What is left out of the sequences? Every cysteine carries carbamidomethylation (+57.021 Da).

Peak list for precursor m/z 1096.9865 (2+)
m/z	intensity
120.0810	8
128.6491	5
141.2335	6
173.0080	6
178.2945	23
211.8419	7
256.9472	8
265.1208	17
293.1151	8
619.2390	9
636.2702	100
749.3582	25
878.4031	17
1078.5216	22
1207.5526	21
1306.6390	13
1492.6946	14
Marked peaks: y5 (636.2702), y6 (749.3582), y7 (878.4031), y9 (1078.5216), y10 (1207.5526), y11 (1306.6390), y13 (1492.6946), b2 (293.1151), y5-NH3 (619.2390), a2 (265.1208), imm(F) (120.0810)
Sequence: EYFGGFGEVESIELPM[+31.9898]DNK, probability 0.35

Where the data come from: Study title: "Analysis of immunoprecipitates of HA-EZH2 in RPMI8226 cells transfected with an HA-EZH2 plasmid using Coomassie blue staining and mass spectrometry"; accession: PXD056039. Biological source: Homo sapiens. Proteins were digested with trypsin. Peptides were fragmented with HCD and the spectra were recorded on LTQ Orbitrap.